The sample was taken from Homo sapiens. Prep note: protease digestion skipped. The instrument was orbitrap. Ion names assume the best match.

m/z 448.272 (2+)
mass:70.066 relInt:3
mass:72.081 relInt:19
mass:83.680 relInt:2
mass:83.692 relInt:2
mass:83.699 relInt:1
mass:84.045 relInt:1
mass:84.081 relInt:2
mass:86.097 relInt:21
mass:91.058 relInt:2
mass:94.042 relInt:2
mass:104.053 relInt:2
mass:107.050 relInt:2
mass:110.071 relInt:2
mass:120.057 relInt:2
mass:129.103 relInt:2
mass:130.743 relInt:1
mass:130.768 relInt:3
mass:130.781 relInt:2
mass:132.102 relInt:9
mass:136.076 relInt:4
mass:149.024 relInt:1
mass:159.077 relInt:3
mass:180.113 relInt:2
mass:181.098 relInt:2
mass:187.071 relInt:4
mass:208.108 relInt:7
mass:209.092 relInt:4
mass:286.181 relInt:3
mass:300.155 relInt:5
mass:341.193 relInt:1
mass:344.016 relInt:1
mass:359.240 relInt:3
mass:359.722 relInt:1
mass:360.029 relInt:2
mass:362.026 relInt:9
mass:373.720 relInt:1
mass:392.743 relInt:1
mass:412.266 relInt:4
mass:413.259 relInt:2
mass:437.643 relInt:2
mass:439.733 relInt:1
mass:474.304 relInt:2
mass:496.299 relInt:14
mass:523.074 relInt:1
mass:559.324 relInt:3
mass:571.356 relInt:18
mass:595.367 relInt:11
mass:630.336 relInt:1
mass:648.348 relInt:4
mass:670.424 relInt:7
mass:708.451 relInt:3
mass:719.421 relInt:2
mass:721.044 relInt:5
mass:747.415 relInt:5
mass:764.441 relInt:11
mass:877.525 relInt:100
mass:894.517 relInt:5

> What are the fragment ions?
132.10 (y(1) +L), 474.30 (y(4) +RSV), 571.36 (y(5) +P), 286.18 (y(5)^2), 670.42 (y(6) +V), 764.44 (b(7)), 208.11 (b(2)-H2O), 209.09 (b(2)-NH3), 648.35 (b(6)-NH3), 747.42 (b(7)-NH3), 373.72 (b(7)-H2O^2), 341.19 (internal PRS), 70.07 (imm P), 72.08 (imm V), 84.05 (imm Q-NH3), 86.10 (imm L/I)

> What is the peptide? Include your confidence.
QPVPRSVL
Estimated confidence: very strong, 98%
Runners-up: none

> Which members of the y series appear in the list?
y1, y4, y5 and y6.

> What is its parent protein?
Interferon-induced 35 kDa protein (IFI35, P80217), residues 227 to 234.

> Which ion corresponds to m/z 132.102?
m/z 132.102 corresponds to y(1), i.e. the last residue (L), charge 1+.